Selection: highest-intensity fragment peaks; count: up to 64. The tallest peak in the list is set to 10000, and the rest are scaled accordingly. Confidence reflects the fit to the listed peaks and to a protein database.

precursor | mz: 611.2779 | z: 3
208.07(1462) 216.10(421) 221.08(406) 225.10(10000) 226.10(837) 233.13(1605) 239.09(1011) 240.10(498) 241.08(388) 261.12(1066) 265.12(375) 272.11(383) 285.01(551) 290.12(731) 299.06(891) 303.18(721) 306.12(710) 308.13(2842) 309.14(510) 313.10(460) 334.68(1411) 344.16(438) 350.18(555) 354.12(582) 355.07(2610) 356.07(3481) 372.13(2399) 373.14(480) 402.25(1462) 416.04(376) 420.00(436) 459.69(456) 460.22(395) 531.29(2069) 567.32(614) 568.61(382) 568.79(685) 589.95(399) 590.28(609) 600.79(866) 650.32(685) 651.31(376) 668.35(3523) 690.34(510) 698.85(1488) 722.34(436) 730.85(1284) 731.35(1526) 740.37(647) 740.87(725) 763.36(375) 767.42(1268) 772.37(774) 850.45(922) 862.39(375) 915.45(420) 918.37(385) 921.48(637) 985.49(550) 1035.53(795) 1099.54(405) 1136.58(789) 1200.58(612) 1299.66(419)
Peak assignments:
y2 +QR: 303.18
y3 +V: 402.25
y4 +E: 531.29
y5 +H: 668.35
y5²⁺: 334.68
y6 +V: 767.42
y8 +AM(+15.99): 985.49
y9 +N: 1099.54
y10 +T: 1200.58
y10²⁺: 600.79
y12²⁺ +PY: 730.85
b2 +SH: 225.10
b3 +M(+15.99): 372.13
b8: 918.37
b8²⁺: 459.69
y5-NH3: 651.31
y7-CH4SO: 850.45
y9-CH4SO: 1035.53
y10-CH4SO: 1136.58
y12-CH4SO²⁺: 698.85
y12-NH3²⁺: 722.34
b3-H2O: 354.12
prec-CH4SO³⁺: 589.95
int. TN: 216.10
int. YT: 265.12
prec-CH4SO³⁺ iso1: 590.28
y12²⁺ iso1: 731.35
Candidate: SHM(+15.99)PYTNAM(+15.99)VHEVQR - secure
Formula: C76H118N24O25S2 | Precursor mass error: -1.2 ppm | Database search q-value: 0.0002 | Species: Rattus norvegicus | Measured neutral mass: 1830.812 Da | Stretches of unproven order: S1-H2, P4-Y5, Q14-R15

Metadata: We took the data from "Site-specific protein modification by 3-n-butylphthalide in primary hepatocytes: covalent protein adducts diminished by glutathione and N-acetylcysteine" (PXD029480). The sample was obtained from Rattus norvegicus. Primary rat hepatocyte proteins digested and analysed by LC-MS/MS on a Q Exactive HF-X to identify 3-OH-NBP-modified Cys, Lys and Ser sites. Protease used: trypsin. Mass spectrometer used: Q Exactive HF-X.